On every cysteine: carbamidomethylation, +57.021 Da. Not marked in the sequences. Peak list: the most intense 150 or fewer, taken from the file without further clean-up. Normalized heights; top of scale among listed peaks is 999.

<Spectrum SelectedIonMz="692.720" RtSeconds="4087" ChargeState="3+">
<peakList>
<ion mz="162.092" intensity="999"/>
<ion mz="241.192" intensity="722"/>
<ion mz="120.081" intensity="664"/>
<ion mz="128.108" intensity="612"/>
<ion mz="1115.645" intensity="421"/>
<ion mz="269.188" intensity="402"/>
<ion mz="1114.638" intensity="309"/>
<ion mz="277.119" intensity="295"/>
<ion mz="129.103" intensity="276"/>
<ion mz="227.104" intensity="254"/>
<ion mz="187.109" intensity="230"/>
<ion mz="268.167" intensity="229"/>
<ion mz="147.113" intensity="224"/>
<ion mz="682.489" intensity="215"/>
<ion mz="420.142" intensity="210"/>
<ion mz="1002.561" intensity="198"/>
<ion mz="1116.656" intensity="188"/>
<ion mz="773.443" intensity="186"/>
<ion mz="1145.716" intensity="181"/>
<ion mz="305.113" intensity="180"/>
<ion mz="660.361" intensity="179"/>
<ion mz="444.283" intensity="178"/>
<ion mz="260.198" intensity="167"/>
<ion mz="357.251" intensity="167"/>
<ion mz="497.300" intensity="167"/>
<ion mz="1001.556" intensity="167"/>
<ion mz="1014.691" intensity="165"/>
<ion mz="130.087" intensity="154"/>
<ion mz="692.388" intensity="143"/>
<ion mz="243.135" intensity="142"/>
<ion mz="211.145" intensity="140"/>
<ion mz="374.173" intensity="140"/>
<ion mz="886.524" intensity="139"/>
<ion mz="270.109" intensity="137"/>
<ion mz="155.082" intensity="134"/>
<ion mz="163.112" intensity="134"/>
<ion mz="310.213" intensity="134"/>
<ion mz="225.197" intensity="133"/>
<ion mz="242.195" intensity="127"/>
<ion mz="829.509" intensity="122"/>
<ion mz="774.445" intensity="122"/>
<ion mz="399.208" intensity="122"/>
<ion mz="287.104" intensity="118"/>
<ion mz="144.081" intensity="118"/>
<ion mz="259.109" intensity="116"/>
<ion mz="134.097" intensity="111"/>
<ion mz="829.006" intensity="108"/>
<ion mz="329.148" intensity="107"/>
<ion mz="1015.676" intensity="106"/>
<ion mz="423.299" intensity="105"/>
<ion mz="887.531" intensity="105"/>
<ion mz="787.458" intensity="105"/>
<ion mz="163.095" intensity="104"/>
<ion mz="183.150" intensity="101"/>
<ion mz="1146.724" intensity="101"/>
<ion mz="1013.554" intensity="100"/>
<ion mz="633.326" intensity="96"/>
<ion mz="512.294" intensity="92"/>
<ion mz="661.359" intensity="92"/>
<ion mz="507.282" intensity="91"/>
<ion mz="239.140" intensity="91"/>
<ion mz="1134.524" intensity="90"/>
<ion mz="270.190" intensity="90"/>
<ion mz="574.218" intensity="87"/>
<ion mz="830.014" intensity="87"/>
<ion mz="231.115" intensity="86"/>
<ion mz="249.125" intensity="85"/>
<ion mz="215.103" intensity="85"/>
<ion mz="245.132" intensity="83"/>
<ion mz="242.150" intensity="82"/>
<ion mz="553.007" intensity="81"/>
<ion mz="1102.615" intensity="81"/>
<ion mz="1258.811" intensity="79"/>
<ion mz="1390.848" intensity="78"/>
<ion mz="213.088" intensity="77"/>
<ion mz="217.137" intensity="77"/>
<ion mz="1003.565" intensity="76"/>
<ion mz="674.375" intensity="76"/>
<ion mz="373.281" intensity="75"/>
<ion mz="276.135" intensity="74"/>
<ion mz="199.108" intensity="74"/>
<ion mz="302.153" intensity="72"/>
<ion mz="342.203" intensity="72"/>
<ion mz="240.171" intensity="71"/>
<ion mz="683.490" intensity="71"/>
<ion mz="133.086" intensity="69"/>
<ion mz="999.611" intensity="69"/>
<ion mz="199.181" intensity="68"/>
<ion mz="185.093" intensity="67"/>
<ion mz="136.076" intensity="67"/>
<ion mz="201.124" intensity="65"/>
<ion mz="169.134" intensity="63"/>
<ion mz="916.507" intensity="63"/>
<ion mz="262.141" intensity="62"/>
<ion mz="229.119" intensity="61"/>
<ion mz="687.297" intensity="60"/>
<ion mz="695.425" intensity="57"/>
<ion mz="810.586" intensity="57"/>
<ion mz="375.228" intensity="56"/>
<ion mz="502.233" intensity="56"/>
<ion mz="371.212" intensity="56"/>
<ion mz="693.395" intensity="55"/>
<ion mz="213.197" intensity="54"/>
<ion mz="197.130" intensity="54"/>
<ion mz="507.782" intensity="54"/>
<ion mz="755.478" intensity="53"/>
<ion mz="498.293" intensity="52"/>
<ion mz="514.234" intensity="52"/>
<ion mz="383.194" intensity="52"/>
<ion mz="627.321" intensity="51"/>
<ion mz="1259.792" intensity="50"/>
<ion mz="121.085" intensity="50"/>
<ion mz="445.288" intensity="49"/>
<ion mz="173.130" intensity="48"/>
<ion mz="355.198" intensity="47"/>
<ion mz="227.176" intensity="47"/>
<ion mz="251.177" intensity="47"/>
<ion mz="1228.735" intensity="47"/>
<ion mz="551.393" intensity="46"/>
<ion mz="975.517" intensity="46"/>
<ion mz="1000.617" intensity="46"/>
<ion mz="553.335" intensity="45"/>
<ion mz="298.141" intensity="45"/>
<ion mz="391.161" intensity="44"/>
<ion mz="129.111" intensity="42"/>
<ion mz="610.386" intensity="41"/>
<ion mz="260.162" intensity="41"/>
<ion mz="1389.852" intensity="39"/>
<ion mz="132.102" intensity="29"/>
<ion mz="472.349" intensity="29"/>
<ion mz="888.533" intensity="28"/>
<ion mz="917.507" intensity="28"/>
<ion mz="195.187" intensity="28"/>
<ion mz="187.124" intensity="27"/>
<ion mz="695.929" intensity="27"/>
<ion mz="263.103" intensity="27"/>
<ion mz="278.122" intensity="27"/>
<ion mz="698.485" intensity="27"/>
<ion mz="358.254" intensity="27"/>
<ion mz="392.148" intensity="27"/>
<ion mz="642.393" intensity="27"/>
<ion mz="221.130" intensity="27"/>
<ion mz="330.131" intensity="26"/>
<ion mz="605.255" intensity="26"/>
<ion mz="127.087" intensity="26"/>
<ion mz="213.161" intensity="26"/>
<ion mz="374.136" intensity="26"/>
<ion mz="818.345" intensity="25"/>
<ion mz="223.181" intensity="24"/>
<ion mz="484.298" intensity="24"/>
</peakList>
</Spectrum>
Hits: {"[+42.0106]-FDDPGLMLMGFKPLVLLK": "high, 85%", "none of these": "very low, 15%"}
PTMs: acetylation on the N-terminus
Formula: C99H158N20O24S2
Theoretical neutral mass: 2075.1199 Da
Matched intensity: 36%
Cleavages seen: 12 of 17
Source protein: X-ray repair cross-complementing protein 6 (XRCC6, P12956)
Protein positions: 340-357
Measured neutral mass: 2075.138 Da
Order taken from the database: F1-D2, P4-G5, M9-F11, P13-L14
Marked peaks: 120.081 [Imm-F] | 121.085 [Imm-F M+1] | 129.103 [y(1)-H2O] | 130.087 [y(1)-NH3] | 147.113 [y(1)] | 162.092 [a(1)] | 163.095 [a(1) M+1] | 260.198 [y(2)] | 268.167 [int PGL] | 270.109 [int DPG] | 277.119 [a(2)] | 278.122 [a(2) M+1] | 287.104 [b(2)-H2O] | 302.153 [int GLM] | 305.113 [b(2)] | 310.213 [int PLV] | 373.281 [y(3)] | 383.194 [int DPGL] | 392.148 [a(3)] | 399.208 [int PGLM] | 420.142 [b(3)] | 423.299 [int PLVL] | 472.349 [y(4)] | 512.294 [int PGLML] | 553.007 [y(15)+++] | 574.218 [b(5)] | 682.489 [y(6)] | 683.490 [y(6) M+1] | 687.297 [b(6)] | 695.425 [y(12)++] | 695.929 [y(12)++ M+1] | 810.586 [y(7)] | 818.345 [b(7)] | 829.006 [y(15)++] | 829.509 [y(15)++ M+1] | 830.014 [y(15)++ M+2] | 886.524 [y(16)++] | 1145.716 [y(10)] | 1146.724 [y(10) M+1] | 1258.811 [y(11)] | 1389.852 [y(12)]

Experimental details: The sample analysed here came from Homo sapiens. Recorded for this sample: strain: HEK293T; material: nuclear extract; genotype: overexpression of HA-tagged ALKBH5; treatment: anti-HA affinity purification (bait HA-ALKBH5); medium: DMEM with 10% fetal bovine serum; extract: anti-HA immunoprecipitate, in-gel. Digested with trypsin. The spectra come from Q Exactive, and fragmentation was by HCD.